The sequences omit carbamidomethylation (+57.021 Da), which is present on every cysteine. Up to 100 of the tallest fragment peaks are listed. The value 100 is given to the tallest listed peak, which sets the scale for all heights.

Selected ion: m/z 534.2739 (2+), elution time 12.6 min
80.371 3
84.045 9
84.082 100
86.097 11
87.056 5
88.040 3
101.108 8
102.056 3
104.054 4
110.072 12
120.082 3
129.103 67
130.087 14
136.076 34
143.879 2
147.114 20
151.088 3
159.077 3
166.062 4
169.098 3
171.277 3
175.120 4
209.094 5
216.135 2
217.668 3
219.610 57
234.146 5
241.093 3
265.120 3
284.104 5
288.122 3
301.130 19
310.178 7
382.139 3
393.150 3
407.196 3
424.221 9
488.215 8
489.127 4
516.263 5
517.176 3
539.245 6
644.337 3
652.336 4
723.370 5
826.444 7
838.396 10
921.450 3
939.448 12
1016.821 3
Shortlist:
1. KTDALDNYK, 99%
Mods: none
Molecular formula: C46H74N12O17
Monoisotopic mass: 1066.5295 Da
Explained intensity: 62%
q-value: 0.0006
Protein's organism: Plasmodium falciparum
Stretches of unproven order: none
Assignments: 84.08 immonium K-NH3, 86.10 immonium L/I, 87.06 immonium N, 88.04 immonium D, 101.11 a1, 129.10 y1-H2O, 130.09 y1-NH3, 136.08 immonium Y, 147.11 y1, 288.12 int(TDA), 310.18 y2, 407.20 y3-NH3, 424.22 y3, 539.25 y4, 652.34 y5, 723.37 y6, 838.40 y7, 939.45 y8

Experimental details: Sample species: Plasmodium falciparum 3D7. Conditions of this sample: genotype: episomal PfRbx1-myc expression; treatment: Myc-Trap immunoprecipitation; extract: anti-Myc immunoprecipitate eluate. The protease here was trypsin. The measurements used Q Exactive HF as the mass spectrometer and HCD for fragmentation.